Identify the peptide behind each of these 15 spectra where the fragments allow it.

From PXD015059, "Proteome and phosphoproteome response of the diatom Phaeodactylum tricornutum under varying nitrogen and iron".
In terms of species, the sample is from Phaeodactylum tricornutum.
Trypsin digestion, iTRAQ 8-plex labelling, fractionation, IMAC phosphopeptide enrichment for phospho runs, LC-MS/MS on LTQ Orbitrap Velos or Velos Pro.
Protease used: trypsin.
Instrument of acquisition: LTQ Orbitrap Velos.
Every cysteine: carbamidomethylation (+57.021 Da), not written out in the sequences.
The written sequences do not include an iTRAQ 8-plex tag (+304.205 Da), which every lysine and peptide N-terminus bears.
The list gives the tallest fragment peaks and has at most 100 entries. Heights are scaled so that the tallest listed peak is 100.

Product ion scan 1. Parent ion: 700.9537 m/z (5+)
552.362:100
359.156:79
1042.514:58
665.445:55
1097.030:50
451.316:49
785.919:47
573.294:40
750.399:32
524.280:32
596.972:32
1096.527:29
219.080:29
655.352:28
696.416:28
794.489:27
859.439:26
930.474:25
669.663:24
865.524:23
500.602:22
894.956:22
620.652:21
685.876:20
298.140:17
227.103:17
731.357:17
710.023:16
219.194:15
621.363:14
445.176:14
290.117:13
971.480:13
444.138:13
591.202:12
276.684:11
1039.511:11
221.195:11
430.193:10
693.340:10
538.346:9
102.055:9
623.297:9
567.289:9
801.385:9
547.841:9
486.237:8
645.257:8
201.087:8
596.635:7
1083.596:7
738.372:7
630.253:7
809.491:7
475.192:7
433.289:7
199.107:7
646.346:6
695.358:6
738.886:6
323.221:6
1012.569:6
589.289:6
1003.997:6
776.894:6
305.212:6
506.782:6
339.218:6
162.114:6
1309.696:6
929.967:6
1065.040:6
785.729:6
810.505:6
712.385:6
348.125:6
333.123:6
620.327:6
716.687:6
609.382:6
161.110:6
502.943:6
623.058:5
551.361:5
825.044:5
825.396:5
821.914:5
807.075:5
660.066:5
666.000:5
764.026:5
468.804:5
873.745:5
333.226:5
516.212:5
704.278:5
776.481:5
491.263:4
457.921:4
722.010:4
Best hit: no peptide assigned
Measured neutral mass: 3499.732 Da

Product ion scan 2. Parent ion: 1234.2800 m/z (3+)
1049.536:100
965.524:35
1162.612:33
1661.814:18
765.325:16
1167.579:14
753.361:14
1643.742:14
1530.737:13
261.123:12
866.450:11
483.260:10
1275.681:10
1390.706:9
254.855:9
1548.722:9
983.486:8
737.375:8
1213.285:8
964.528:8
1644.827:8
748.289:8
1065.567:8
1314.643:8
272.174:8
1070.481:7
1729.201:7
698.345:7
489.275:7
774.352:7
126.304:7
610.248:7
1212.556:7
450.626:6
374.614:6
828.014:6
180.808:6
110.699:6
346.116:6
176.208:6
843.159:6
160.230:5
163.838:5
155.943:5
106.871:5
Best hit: DAFDLVSDM[+15.9949]FSIPYFNQDILPSQSNTFLR
Confidence: 0.90
Modifications: oxidation on M9 | Chemical formula: C161[13C]7H250N39[15N]O52S | Protein match: SHSP domain-containing protein (PTTT1_LOCUS6917, A0A8J9TET6) | Taxon: Phaeodactylum tricornutum | Measured neutral mass: 3699.818 Da
Peaks accounted for: y9 1049.536, b6 965.524, y10 1162.612, b12 1661.814, b8 1167.579, b4 753.361, b11-H2O 1530.737, int. PY 261.123, b5 866.450, y11 1275.681, y12 1390.706, b11 1548.722, b9 1314.643

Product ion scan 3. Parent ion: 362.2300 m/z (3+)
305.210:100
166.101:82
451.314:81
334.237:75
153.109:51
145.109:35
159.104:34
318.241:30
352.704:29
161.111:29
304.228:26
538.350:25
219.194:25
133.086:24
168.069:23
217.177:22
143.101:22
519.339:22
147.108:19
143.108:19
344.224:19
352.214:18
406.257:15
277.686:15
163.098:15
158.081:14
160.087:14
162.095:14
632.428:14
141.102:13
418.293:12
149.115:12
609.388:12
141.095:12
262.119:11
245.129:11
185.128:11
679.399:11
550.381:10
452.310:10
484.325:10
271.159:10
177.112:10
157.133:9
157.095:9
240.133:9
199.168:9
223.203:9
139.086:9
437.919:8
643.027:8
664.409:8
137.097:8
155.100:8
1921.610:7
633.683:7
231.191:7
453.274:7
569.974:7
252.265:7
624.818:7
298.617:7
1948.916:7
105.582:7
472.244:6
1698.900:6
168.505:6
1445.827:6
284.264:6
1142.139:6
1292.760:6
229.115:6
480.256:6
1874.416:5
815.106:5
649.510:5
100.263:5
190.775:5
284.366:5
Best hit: none found
Measured neutral mass: 1083.668 Da

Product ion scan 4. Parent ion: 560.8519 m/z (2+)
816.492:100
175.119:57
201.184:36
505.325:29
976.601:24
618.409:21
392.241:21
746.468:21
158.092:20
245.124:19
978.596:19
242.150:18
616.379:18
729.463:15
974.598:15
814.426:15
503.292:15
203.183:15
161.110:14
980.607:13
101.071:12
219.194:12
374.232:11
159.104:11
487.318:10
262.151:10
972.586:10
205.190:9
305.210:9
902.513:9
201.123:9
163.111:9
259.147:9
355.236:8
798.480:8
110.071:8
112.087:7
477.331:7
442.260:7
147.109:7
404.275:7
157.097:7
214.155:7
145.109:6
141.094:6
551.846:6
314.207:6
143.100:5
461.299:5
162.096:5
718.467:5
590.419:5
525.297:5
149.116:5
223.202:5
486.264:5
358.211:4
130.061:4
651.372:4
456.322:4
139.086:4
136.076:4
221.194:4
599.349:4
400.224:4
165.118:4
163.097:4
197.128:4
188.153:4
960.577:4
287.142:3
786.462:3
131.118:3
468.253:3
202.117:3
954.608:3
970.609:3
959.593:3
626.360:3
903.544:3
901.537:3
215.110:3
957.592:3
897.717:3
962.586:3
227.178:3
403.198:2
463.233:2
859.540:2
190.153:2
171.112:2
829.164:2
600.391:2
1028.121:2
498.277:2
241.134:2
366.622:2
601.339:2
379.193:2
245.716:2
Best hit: SLLQLSR
Confidence: 0.75
Could also be: SIIQLSR, probability 0.05
Leucine and isoleucine cannot be told apart here.
Measured neutral mass: 1119.689 Da
Peaks accounted for for the first candidate: y1 175.119, b2 505.325, b3 618.409, b1 392.241, b4 746.468, y1-NH3 158.092, y2-NH3 245.124, y5 616.379, y6 729.463, y4 503.292, imm(Q) 101.071, b2-H2O 487.318, y2 262.151, cleaved tag 305.210, imm(R-NH3) 112.087, a2 477.331, precursor-H2O++ 551.846, a3 590.419, y4-NH3 486.264, y3-NH3 358.211, y5-NH3 599.349, b5 859.540, b3-H2O 600.391

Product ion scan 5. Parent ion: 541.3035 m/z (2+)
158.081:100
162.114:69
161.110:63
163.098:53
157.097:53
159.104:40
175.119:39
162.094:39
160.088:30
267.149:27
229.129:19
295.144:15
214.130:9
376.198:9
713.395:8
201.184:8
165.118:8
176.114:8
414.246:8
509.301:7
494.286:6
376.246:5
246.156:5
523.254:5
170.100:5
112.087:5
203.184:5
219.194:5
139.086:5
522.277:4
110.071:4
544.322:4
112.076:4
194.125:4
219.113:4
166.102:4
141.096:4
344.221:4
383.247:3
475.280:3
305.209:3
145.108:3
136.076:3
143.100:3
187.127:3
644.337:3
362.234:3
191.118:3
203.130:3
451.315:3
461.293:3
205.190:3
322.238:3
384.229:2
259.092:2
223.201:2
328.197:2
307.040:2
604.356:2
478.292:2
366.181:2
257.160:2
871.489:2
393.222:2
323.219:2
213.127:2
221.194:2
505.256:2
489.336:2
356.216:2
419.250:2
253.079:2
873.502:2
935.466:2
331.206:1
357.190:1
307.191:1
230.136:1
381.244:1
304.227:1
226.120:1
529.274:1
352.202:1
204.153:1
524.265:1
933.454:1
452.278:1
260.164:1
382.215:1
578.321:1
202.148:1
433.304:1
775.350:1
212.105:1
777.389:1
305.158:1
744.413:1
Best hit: unassigned
Measured neutral mass: 1080.592 Da

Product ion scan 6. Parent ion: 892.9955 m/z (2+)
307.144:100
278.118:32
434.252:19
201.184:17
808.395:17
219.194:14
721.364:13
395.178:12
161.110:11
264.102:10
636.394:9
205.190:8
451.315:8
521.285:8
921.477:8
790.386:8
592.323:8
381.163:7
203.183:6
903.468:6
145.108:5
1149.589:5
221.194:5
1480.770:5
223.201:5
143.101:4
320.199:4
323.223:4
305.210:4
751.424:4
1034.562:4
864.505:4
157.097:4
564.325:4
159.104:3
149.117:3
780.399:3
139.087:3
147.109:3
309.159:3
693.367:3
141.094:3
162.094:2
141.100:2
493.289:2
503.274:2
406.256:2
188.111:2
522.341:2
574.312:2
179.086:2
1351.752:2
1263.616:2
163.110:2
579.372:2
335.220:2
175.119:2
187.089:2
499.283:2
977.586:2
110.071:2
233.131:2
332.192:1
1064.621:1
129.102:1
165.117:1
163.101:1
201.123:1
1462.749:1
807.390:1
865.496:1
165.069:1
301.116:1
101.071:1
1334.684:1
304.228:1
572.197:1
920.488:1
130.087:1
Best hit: EDASTIERQK
Confidence: 0.50
Measured neutral mass: 1783.976 Da
Peaks accounted for: b1 434.252, b5 808.395, y1 451.315, a2 521.285, b6 921.477, b5-H2O 790.386, a3 592.323, b6-H2O 903.468, cleaved tag 305.210, y4 864.505, a5 780.399, a1 406.256, y9 1351.752, y2 579.372, y5 977.586, imm(Q) 101.071, b9 1334.684

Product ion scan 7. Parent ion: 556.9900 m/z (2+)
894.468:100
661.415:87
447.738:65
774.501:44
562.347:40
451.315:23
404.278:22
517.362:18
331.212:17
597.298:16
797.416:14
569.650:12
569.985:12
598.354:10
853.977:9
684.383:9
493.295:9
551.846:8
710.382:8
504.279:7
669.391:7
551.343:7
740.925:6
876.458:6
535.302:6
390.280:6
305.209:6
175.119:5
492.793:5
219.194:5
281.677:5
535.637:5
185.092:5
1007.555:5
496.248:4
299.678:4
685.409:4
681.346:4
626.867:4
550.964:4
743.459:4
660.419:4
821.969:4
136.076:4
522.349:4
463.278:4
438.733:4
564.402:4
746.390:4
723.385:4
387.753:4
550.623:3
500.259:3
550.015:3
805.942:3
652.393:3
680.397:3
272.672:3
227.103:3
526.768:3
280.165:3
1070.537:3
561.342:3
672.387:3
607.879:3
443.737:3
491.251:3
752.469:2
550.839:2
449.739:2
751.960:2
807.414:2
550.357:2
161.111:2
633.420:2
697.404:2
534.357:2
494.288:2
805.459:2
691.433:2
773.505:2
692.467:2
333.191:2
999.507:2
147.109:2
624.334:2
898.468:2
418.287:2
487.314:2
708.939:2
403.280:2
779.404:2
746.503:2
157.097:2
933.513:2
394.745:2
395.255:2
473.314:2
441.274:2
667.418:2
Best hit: unassigned
Measured neutral mass: 1111.965 Da

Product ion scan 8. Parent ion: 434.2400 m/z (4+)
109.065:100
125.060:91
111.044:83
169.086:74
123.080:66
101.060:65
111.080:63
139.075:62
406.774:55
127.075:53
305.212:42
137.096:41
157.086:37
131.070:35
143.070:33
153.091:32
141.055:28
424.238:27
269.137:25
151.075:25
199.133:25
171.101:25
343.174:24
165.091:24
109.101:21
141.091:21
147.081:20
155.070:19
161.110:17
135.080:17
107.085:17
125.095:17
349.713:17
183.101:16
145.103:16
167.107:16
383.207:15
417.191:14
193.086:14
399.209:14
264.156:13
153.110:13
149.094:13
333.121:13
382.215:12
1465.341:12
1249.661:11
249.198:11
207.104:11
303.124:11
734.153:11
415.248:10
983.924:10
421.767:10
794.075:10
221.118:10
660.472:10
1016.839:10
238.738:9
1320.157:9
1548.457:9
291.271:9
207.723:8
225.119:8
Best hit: unknown
Measured neutral mass: 1732.931 Da

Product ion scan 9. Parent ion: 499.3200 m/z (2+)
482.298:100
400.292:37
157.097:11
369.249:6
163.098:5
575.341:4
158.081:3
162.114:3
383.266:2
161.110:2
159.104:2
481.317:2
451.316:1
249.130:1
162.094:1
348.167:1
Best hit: no reliable match
Measured neutral mass: 996.625 Da

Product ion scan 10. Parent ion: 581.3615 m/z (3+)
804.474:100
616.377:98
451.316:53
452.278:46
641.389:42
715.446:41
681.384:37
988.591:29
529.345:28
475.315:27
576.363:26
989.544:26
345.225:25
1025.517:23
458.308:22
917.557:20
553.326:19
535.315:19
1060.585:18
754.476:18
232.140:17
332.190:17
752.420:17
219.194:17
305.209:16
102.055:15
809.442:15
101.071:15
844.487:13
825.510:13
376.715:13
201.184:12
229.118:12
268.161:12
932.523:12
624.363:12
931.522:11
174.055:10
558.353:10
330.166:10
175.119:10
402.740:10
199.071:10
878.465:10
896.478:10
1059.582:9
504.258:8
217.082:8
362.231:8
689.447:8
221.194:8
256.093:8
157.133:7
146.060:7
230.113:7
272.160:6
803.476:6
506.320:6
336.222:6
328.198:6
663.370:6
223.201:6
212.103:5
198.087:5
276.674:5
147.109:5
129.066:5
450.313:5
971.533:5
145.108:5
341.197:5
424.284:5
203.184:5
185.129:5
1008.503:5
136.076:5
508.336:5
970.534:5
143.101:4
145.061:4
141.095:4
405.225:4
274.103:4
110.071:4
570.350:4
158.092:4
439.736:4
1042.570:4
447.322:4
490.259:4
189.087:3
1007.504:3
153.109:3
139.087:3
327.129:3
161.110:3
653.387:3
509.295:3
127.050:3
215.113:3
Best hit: no peptide assigned
Measured neutral mass: 1741.063 Da

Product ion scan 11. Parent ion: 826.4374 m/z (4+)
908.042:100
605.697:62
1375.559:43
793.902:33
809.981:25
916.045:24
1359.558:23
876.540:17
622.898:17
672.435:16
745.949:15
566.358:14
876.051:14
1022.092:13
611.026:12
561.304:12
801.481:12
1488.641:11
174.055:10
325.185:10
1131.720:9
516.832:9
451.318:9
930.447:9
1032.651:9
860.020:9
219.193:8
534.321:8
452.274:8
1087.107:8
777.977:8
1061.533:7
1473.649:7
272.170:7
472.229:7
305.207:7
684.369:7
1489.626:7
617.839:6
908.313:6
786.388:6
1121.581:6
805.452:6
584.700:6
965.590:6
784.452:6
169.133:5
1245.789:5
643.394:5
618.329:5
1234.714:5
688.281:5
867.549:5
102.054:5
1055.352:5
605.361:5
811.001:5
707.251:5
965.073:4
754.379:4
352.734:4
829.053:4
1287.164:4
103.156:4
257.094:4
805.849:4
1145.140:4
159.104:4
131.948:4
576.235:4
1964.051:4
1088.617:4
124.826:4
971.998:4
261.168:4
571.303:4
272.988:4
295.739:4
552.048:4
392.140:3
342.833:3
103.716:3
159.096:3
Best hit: no reliable match
Measured neutral mass: 3301.720 Da

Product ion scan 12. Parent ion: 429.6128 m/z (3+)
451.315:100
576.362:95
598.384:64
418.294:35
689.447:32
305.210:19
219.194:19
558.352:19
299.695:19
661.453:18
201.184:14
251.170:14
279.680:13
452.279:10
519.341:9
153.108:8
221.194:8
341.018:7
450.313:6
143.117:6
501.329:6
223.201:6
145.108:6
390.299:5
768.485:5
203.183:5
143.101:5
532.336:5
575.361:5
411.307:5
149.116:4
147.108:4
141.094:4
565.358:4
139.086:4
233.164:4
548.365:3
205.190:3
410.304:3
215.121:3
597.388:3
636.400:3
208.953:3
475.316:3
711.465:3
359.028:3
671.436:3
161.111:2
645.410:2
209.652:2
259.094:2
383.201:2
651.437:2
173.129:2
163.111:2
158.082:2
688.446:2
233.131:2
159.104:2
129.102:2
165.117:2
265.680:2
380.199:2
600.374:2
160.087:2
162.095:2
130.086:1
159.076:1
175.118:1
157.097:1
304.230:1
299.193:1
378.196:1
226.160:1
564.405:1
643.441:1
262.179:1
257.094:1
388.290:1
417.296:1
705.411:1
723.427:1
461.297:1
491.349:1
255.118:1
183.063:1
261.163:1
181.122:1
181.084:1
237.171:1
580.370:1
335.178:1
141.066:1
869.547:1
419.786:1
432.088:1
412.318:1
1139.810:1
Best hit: LTPILRNR
Confidence: 0.35
Measured neutral mass: 1285.817 Da
Peaks accounted for: b3-H2O 598.384, b1 418.294, y4 558.352, y4++ 279.680, b2 519.341, b2-H2O 501.329, a1 390.299, y6 768.485, b4-H2O 711.465, y5 671.436, y1 175.118, a2 491.349, y7 869.547

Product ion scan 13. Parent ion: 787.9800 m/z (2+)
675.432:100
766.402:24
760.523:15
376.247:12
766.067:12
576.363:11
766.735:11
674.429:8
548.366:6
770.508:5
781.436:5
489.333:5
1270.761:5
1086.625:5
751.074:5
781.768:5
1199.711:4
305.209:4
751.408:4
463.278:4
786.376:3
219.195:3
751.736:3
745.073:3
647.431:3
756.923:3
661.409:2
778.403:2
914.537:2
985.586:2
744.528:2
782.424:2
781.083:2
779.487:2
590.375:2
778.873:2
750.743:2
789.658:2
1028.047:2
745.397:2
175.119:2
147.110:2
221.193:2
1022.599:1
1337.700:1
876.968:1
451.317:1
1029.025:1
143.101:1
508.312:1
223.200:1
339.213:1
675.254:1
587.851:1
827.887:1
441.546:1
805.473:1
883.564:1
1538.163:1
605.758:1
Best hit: AITAGGGATAVLLR
Confidence: 0.80
Measured neutral mass: 1573.945 Da
Peaks accounted for: b1 376.247, b2 489.333, y12 1086.625, y13 1199.711, b4 661.409, y10 914.537, y11 985.586, b3 590.375, y1 175.119

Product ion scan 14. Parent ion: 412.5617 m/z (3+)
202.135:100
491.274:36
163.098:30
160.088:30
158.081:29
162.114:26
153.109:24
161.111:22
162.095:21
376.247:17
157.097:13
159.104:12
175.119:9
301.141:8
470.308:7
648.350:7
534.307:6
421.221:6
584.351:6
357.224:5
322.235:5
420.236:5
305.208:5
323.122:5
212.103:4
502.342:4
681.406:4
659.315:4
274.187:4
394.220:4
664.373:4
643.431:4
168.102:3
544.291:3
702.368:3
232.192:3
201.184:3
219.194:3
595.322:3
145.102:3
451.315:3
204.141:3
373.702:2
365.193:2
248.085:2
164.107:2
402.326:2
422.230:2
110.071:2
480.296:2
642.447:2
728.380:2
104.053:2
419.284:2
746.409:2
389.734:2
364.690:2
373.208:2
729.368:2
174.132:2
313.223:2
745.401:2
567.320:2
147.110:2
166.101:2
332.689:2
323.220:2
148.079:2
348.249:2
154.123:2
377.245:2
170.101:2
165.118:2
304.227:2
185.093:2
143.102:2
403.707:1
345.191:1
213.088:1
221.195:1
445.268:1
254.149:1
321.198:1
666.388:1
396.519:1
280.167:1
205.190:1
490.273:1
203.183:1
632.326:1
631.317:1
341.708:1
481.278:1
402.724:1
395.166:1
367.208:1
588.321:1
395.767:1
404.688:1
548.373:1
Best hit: ADPNIM[+15.9949]VR
Confidence: 0.95
Modifications: oxidation on M6 | Chemical formula: C45[13C]7H90N15[15N]O16S | Protein match: Selenoprotein O (PTTT1_LOCUS21081, A0A8J9X4F9) | Taxon: Phaeodactylum tricornutum | Measured neutral mass: 1234.663 Da
Peaks accounted for: b2 491.274, b1 376.247, y1 175.119, y4-CH4SO 470.308, y5 648.350, y4 534.307, y3 421.221, y5-CH4SO 584.351, y3-CH4SO 357.224, y6-CH4SO 681.406, y2 274.187, b4 702.368, y6-NH3 728.380, imm(M) 104.053, y6-NH3++ 364.690, y6++ 373.208, y6 745.401, a1 348.249, y5-NH3 631.317, b3 588.321

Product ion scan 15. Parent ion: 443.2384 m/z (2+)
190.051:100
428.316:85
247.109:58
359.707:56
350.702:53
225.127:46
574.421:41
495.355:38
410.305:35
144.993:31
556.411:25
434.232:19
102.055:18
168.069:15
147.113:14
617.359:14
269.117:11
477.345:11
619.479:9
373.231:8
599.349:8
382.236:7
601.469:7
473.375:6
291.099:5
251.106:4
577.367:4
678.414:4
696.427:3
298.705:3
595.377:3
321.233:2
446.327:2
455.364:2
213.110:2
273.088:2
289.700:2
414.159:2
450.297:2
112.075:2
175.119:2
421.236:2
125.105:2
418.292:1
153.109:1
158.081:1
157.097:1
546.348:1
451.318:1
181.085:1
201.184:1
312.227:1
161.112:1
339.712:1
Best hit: unassigned
Measured neutral mass: 884.462 Da